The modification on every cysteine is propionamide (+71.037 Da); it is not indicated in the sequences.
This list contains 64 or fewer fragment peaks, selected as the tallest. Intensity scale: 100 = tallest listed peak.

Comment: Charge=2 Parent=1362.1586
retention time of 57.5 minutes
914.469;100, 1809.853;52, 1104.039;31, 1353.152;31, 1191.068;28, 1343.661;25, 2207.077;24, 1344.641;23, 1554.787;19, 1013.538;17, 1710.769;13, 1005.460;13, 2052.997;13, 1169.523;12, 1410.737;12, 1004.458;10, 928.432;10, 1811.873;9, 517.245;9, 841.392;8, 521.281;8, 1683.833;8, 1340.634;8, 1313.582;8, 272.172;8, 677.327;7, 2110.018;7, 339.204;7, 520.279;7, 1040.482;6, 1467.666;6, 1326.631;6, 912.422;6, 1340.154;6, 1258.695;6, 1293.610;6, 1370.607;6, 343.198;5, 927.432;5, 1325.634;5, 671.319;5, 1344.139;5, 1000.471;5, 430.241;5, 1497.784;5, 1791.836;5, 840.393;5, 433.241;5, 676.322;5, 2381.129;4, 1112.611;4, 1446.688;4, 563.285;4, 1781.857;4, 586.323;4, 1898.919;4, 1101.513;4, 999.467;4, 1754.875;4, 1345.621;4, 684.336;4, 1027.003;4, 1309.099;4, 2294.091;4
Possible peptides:
#1 KVDCPGPGSGAEGSGPGSVVPGSSGVGTPR	high
Calculated monoisotopic mass: 2722.2981 Da
Cleavages seen: 19 of 29
Protein: Transcription initiation factor TFIID subunit 4 (TAF4, O00268)
Residues: 1019-1048
Species: Homo sapiens
Ions assigned:
914.469;100 = y10, 1809.853;52 = b20, 1104.039;31 = y26^2, 1353.152;31 = precursor-H2O^2, 1191.068;28 = y27^2, 1343.661;25 = n/a, 2207.077;24 = y26, 1344.641;23 = n/a, 1554.787;19 = y18, 1013.538;17 = y11, 1710.769;13 = b19, 1005.460;13 = n/a, 2052.997;13 = y24, 1169.523;12 = b12, 1410.737;12 = y16, 1004.458;10 = n/a, 928.432;10 = n/a, 1811.873;9 = y21, 517.245;9 = b4, 841.392;8 = n/a, 521.281;8 = n/a, 1683.833;8 = y19, 1340.634;8 = n/a, 1313.582;8 = b14, 272.172;8 = y2, 677.327;7 = n/a, 2110.018;7 = y25, 339.204;7 = n/a, 520.279;7 = n/a, 1040.482;6 = b11, 1467.666;6 = b16, 1326.631;6 = n/a, 912.422;6 = b9, 1340.154;6 = n/a, 1258.695;6 = n/a, 1293.610;6 = n/a, 1370.607;6 = b15, 343.198;5 = b3, 927.432;5 = n/a, 1325.634;5 = n/a, 671.319;5 = b6, 1344.139;5 = n/a, 1000.471;5 = n/a, 430.241;5 = y4, 1497.784;5 = y17, 1791.836;5 = b20-H2O, 840.393;5 = n/a, 433.241;5 = n/a, 676.322;5 = n/a, 2381.129;4 = y27, 1112.611;4 = y12, 1446.688;4 = n/a, 563.285;4 = n/a, 1781.857;4 = a20, 586.323;4 = y6, 1898.919;4 = y22, 1101.513;4 = n/a, 999.467;4 = n/a, 1754.875;4 = y20, 1345.621;4 = n/a, 684.336;4 = n/a, 1027.003;4 = y24^2, 1309.099;4 = n/a, 2294.091;4 = b26

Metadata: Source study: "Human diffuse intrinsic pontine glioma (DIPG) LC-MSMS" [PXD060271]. Source species: Homo sapiens. Proteolysis: trypsin. Fragmentation: HCD; instrument: Q Exactive HF.